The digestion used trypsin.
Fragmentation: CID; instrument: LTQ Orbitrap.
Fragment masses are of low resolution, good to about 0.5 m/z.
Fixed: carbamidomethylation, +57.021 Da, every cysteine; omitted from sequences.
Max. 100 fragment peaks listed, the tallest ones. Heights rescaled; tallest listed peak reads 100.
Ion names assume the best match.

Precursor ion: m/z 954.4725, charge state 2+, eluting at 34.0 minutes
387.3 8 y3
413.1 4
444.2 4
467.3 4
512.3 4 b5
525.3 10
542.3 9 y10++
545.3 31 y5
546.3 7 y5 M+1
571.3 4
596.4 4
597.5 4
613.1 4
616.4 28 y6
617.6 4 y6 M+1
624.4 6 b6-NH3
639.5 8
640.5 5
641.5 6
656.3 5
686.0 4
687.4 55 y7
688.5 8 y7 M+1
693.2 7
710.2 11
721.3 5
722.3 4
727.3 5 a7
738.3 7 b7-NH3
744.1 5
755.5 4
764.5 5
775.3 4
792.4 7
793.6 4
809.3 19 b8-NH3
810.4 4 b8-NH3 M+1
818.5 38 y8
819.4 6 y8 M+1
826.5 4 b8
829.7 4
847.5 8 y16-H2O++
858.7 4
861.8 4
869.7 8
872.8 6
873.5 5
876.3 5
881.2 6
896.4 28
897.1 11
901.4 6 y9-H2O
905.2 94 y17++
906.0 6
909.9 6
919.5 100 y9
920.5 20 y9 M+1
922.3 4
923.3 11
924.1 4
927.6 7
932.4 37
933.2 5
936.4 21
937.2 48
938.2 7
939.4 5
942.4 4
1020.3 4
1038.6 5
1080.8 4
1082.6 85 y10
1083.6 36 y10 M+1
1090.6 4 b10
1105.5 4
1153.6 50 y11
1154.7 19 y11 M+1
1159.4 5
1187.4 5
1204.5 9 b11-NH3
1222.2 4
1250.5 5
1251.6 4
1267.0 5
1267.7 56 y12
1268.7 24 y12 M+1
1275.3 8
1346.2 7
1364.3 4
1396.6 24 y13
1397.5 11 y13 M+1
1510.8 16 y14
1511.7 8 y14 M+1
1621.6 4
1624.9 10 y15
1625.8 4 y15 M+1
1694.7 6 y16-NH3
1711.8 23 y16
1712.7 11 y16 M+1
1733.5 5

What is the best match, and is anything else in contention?
VPSNNENAYTMAASAVLR
Conf.: confident, 99%
Runners-up: -